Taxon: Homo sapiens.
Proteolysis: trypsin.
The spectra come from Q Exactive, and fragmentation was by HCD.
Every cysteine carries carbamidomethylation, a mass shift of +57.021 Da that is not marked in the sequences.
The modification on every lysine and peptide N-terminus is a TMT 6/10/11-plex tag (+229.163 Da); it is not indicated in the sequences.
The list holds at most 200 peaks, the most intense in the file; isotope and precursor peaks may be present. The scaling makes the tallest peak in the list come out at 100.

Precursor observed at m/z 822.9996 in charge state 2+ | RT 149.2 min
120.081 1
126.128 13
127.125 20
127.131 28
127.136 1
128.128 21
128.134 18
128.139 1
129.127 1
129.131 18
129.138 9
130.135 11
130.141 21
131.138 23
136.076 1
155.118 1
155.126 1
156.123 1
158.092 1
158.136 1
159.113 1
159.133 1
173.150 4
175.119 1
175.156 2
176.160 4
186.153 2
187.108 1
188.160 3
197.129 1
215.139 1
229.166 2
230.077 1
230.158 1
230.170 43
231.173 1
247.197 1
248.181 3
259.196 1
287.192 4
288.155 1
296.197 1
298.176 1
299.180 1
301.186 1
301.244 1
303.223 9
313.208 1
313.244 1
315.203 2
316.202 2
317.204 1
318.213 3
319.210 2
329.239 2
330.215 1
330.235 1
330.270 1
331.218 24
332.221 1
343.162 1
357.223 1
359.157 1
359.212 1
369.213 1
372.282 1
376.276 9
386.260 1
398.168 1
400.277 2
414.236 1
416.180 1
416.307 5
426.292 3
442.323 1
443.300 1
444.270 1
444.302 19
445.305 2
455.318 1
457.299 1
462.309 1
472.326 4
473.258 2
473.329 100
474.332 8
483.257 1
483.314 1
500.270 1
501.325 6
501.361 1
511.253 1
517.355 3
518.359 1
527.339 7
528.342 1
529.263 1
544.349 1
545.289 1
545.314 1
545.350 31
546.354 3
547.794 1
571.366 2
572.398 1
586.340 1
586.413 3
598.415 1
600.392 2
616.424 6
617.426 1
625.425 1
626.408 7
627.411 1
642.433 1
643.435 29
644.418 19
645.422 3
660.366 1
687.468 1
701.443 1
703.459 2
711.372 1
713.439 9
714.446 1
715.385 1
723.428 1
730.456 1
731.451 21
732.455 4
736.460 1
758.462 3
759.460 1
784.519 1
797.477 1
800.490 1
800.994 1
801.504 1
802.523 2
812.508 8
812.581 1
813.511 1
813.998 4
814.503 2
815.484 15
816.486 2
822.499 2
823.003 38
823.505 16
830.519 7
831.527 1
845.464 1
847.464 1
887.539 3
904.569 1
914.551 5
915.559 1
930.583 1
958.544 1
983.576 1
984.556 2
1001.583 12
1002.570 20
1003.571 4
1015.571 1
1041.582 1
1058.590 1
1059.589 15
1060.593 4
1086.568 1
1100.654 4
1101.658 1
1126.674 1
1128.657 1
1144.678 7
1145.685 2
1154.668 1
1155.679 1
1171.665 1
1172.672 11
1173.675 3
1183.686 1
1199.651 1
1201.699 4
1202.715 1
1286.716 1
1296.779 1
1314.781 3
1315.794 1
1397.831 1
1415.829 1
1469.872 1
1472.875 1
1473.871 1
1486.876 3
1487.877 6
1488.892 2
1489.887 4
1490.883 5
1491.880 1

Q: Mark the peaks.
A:
126.128 → reporter
127.125 → reporter
127.131 → reporter
127.136 → reporter
128.128 → reporter
128.134 → reporter
128.139 → reporter
129.127 → reporter
129.131 → reporter
129.138 → reporter
130.135 → reporter
130.141 → reporter
131.138 → reporter
159.113 → internal VS-CO
187.108 → internal VS
197.129 → internal LT-H2O
215.139 → internal LT
230.077 → internal GDG
230.170 → tag ion
231.173 → tag ion isotope
288.155 → internal TVS
303.223 → a(1)+
331.218 → b(1)+
332.221 → b(1)+ isotope
343.162 → internal GDGL
359.157 → internal SVGD
376.276 → y(1)+
416.307 → a(2)+
426.292 → b(2)-H2O+
444.302 → b(2)+
445.305 → b(2)+ isotope
455.318 → y(2)-H2O+
473.329 → y(2)+
474.332 → y(2)+ isotope
517.355 → a(3)+
518.359 → a(3)+ isotope
527.339 → b(3)-H2O+
528.342 → b(3)-H2O+ isotope
545.350 → b(3)+
546.354 → b(3)+ isotope
586.413 → y(3)+
616.424 → a(4)+
617.426 → a(4)+ isotope
625.425 → y(4)-H2O+
626.408 → b(4)-H2O+
627.411 → b(4)-H2O+ isotope
643.435 → y(4)+
644.418 → b(4)+
645.422 → b(4)+ isotope
703.459 → a(5)+
713.439 → b(5)-H2O+
714.446 → b(5)-H2O+ isotope
731.451 → b(5)+
732.455 → b(5)+ isotope
758.462 → y(5)+
759.460 → y(5)+ isotope
797.477 → y(6)-H2O+
802.523 → a(6)+
812.508 → b(6)-H2O+
813.511 → b(6)-H2O+ isotope
813.998 → prec-H2O++
814.503 → prec-H2O++ isotope
815.484 → y(6)+
816.486 → y(6)+ isotope
823.003 → prec++
823.505 → prec++ isotope
830.519 → b(6)+
831.527 → b(6)+ isotope
887.539 → b(7)+
914.551 → y(7)+
915.559 → y(7)+ isotope
983.576 → y(8)-H2O+
984.556 → b(8)-H2O+
1001.583 → y(8)+
1002.570 → b(8)+
1003.571 → b(8)+ isotope
1041.582 → b(9)-H2O+
1059.589 → b(9)+
1060.593 → b(9)+ isotope
1100.654 → y(9)+
1101.658 → y(9)+ isotope
1144.678 → a(10)+
1145.685 → a(10)+ isotope
1154.668 → b(10)-H2O+
1155.679 → b(10)-H2O+ isotope
1172.672 → b(10)+
1173.675 → b(10)+ isotope
1183.686 → y(10)-H2O+
1201.699 → y(10)+
1296.779 → y(11)-H2O+
1314.781 → y(11)+
1315.794 → y(11)+ isotope

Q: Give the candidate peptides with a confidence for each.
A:
- TLTVSVGDGLPK | almost certain, 99%

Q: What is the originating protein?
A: Unconventional myosin-If (MYO1F, O00160), residues 910 to 921.

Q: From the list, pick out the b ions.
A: b1, b2, b3, b4, b5, b6, b7, b8, b9 and b10.

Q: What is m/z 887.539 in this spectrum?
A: At m/z 887.539: b(7)+, corresponding to the first 7 residues (TLTVSVG), charge 1+.

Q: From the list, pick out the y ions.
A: y1, y2, y3, y4, y5, y6, y7, y8, y9, y10 and y11.